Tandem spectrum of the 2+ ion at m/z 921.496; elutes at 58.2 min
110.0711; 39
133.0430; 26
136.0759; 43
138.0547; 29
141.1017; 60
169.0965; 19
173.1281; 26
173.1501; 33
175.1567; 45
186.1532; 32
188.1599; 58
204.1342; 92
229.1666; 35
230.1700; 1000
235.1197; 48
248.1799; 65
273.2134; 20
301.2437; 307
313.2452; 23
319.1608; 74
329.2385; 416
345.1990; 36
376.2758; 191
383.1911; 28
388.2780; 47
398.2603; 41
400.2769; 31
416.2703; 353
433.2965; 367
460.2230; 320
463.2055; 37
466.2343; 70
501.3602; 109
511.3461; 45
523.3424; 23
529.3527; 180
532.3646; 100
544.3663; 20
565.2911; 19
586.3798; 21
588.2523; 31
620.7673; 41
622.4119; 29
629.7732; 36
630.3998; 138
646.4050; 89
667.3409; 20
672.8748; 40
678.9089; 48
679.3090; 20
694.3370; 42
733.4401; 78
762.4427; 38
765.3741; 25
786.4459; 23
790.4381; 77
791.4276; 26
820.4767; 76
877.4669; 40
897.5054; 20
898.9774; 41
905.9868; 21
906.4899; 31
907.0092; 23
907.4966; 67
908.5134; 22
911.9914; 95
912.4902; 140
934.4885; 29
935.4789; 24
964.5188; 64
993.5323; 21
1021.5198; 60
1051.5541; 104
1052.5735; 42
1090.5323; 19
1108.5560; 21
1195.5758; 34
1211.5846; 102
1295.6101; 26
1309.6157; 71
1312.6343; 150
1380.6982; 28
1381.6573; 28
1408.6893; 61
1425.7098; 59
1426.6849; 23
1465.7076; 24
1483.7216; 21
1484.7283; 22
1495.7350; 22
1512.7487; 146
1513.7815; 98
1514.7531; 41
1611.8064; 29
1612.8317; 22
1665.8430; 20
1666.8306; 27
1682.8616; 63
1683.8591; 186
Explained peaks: 133.0430 = immonium C(cam), 230.1700 = cleaved tag, 301.2437 = a1, 329.2385 = b1, 376.2758 = y1, 388.2780 = a2, 398.2603 = b2-H2O, 416.2703 = b2, 433.2965 = y2, 501.3602 = a3, 511.3461 = b3-H2O, 529.3527 = b3, 532.3646 = y3, 630.3998 = b4, 646.4050 = y4, 733.4401 = y5, 790.4381 = b5, 820.4767 = y6, 877.4669 = b6, 906.4899 = a7, 907.4966 = y7, 911.9914 = prec-H2O++, 912.4902 = prec-NH3++, 934.4885 = b7, 964.5188 = y8, 1021.5198 = b8, 1051.5541 = y9, 1090.5323 = b9-H2O, 1108.5560 = b9, 1195.5758 = b10, 1211.5846 = y10, 1295.6101 = y11-NH3, 1309.6157 = b11, 1312.6343 = y11, 1380.6982 = a12, 1408.6893 = b12, 1425.7098 = y12, 1465.7076 = b13, 1495.7350 = y13-NH3, 1512.7487 = y13
Assignment: (+229.16)-VSITC(+57.02)SGSSSNVGK(+229.16) picked at isotope +1 (confidence 90%)
Modified residues: a TMT 6/10/11-plex tag on the N-terminus, carbamidomethylation on C5 and a TMT 6/10/11-plex tag on K14 | Theoretical neutral mass: 1839.9766 Da | Intensity explained: 66% | Cleavages seen: 13 of 13

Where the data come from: Organism: Bos taurus. Sample conditions: material: serum; time: 12-24 h after calving; mixed groups: retained placenta and physiologic puerperium samples plus pooled internal standard. Protease: trypsin. Instrument: Q Exactive.